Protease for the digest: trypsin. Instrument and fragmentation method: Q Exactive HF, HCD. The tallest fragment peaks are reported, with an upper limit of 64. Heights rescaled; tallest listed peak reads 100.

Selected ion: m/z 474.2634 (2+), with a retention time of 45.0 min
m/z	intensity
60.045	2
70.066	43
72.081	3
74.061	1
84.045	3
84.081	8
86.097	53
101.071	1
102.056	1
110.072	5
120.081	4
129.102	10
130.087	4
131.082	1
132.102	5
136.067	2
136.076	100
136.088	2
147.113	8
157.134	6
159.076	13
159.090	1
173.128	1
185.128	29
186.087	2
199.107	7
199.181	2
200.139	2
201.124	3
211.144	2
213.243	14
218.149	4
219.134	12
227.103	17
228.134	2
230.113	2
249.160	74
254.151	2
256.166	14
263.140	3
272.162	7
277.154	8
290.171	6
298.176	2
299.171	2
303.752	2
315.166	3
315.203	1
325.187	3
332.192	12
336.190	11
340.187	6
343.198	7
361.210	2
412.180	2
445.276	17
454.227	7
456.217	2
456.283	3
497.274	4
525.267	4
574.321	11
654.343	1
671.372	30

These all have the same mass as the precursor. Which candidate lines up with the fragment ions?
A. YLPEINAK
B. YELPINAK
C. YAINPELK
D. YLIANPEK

A - YLPEINAK. b and y ions with a match: 8 for A, 4 for B, 1 for C and 4 for D.

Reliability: near certain, 99%
Assigned peaks: imm P (70.066), imm E-H2O (84.045), imm K-NH3 (84.081), imm L/I (86.097), imm E (102.056), y1-H2O (129.102), y1-NH3 (130.087), imm Y (136.076), y1 (147.113), int. NA (186.087), int. PE-CO (199.107), y2-H2O (200.139), y2-NH3 (201.124), int. LP (211.144), y2 (218.149), int. PE (227.103), int. IN (228.134), a2 (249.160), b2 (277.154), int. INA (299.171), y3-NH3 (315.166), y3 (332.192), y6++ (336.190), int. LPE (340.187), y4 (445.276), int. PEIN (454.227), int. PEINA (525.267), y5 (574.321), y6-NH3 (654.343), y6 (671.372)